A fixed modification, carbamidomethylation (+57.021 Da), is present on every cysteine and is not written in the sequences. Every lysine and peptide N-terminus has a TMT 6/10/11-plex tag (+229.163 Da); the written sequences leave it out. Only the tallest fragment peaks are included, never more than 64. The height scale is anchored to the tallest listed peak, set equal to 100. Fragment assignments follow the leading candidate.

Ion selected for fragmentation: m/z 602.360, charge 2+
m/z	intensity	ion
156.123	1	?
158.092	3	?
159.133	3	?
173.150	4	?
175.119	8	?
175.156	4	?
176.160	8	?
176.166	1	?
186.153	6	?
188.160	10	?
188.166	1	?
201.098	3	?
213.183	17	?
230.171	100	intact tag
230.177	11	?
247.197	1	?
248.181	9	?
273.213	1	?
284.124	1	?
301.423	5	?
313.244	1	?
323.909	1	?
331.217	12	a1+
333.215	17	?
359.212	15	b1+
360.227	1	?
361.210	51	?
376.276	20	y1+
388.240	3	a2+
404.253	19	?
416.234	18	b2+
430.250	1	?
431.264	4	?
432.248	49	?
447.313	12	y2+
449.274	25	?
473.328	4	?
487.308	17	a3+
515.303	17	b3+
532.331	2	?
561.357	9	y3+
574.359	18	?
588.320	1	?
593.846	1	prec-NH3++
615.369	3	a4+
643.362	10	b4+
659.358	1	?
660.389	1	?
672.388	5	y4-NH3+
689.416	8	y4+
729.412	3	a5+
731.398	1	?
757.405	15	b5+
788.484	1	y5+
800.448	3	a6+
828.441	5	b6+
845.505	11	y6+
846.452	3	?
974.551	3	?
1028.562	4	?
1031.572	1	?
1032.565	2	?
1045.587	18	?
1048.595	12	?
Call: EGVQNAK
Confidence: very strong
Calculated mass: 1202.7025 Da
Bonds covered: 6 of 6
Source protein: Hexokinase-1 (Hk1, P17710)
Taxon: Mus musculus
Order not fixed by the main ion series: none

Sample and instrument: Sample organism: Mus musculus. The sample: run type: fraction series; material: hippocampus; time: 12 months of age; extract: RIPA-insoluble fraction (8 M urea, 2% SDS); tmt mix: wild type and N40K transgenic; fraction: 33. For digestion, trypsin was used. MS2 spectra: HCD, acquired on Q Exactive HF.